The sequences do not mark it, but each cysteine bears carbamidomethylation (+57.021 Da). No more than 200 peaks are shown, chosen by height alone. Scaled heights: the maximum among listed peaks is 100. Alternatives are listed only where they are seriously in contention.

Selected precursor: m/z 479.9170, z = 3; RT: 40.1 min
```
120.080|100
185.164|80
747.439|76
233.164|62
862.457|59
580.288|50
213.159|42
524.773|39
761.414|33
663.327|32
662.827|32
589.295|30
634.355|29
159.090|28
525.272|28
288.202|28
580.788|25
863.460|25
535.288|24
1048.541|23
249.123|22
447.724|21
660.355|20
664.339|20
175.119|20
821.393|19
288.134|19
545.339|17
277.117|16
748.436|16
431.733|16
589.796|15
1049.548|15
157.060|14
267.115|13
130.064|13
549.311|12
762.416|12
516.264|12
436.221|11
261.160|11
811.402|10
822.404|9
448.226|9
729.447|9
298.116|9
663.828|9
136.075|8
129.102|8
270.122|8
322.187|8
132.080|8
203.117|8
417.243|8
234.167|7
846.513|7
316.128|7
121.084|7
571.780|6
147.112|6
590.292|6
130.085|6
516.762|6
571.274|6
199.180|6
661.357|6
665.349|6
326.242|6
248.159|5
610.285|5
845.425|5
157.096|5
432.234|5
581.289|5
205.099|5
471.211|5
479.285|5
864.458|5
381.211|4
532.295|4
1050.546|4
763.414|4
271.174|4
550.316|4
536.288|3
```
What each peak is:
* 175.12 = y1 +R
* 288.20 = y2 +L
* 417.24 = y3 +E
* 545.34 = y4 +K
* 761.41 = y6 +TD
* 381.21 = y6^2+
* 862.46 = y7 +T
* 431.73 = y7^2+
* 1048.54 = y8 +W
* 524.77 = y8^2+
* 589.30 = y9^2+ +E
* 662.83 = y10^2+ +F
* 261.16 = b2 +LF
* 271.17 = y2-17
* 845.43 = y7-17
* 516.26 = y8-17^2+
* 580.29 = y9-18^2+
* 233.16 = a2
* 249.12 = int(FE-28)
* 270.12 = int(WT-18)
* 277.12 = int(FE)
* 288.13 = int(WT)
* 298.12 = int(EW-18)
* 316.13 = int(EW)
* 120.08 = immonium F
* 159.09 = immonium W
* 121.08 = immonium F isotope
* 234.17 = a2 isotope
* 432.23 = y7^2+ isotope
* 516.76 = y8-17^2+ isotope
* 525.27 = y8^2+ isotope
* 580.79 = y9-18^2+ isotope
* 581.29 = y9-18^2+ 2nd isotope
* 589.80 = y9^2+ isotope
* 590.29 = y9^2+ 2nd isotope
* 663.33 = y10^2+ isotope
* 663.83 = y10^2+ 2nd isotope
* 762.42 = y6 isotope
* 763.41 = y6 2nd isotope
* 863.46 = y7 isotope
* 864.46 = y7 2nd isotope
* 1049.55 = y8 isotope
* 1050.55 = y8 2nd isotope
ID: LFEWTTDKELR
Probability correct: 0.99
Mods: none | Monoisotopic mass: 1436.7300 Da | Precursor error: -0.6 ppm | Matched intensity: 60% | Bond coverage: 9 of 10 | Protein: DNA damage-binding protein 1 (ddb-1, Q21554) | Precursor neutral mass: 1436.729 Da

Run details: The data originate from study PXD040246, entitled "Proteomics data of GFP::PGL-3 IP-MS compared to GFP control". The sample is from Caenorhabditis elegans. Recorded for this sample: material: embryos; treatment: heat stress (26 °C); extract: GFP-Trap immunoprecipitation. Digestion: trypsin. Setup: Orbitrap Exploris 480, HCD.